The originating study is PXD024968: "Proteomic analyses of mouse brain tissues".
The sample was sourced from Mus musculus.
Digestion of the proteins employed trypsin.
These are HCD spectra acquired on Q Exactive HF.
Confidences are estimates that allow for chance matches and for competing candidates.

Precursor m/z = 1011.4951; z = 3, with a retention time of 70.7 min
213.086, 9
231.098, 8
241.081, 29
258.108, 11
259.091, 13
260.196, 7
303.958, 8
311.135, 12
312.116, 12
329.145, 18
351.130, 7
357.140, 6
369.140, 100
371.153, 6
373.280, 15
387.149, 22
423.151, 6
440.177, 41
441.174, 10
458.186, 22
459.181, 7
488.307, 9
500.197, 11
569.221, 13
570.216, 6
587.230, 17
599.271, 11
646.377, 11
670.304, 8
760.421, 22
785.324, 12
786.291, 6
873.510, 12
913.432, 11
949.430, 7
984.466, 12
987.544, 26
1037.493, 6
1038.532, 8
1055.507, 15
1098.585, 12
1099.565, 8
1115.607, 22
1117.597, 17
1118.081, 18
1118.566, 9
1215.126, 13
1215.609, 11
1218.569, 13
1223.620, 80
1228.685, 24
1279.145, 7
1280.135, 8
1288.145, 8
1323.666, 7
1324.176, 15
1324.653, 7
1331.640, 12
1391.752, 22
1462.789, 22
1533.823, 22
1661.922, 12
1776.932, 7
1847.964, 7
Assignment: EEQAEPDGTEVADKAAYLQNLNSADLLK
Confidence in the match: 99%
Elemental formula: C129H206N34O50
Intensity explained: 74%
Cleavages seen: 20 of 27
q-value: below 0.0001
Protein's organism: Mus musculus
Observed mass: 3031.463 Da
Order not fixed by the main ion series: P6-D7, G8-V11, S23-A24, L27-K28
Peak labels: 213.086 (int(PD)) | 231.098 (a2) | 241.081 (b2-H2O) | 258.108 (int(EQ)) | 259.091 (b2) | 260.196 (y2) | 311.135 (int(EQA-H2O)) | 329.145 (int(EQA)) | 369.140 (b3-H2O) | 371.153 (int(PDGT)) | 373.280 (y3) | 387.149 (b3) | 440.177 (b4-H2O) | 458.186 (b4) | 488.307 (y4) | 500.197 (int(PDGTE)) | 569.221 (b5-H2O) | 587.230 (b5) | 646.377 (y6) | 760.421 (y7) | 873.510 (y8) | 987.544 (y9) | 1098.585 (y10-NH3) | 1115.607 (y10) | 1117.597 (y21++) | 1223.620 (y23++) | 1228.685 (y11) | 1279.145 (y24-H2O++) | 1288.145 (y24++) | 1323.666 (y25++) | 1324.176 (y25++ 13C) | 1391.752 (y12) | 1462.789 (y13) | 1533.823 (y14) | 1661.922 (y15) | 1776.932 (y16) | 1847.964 (y17)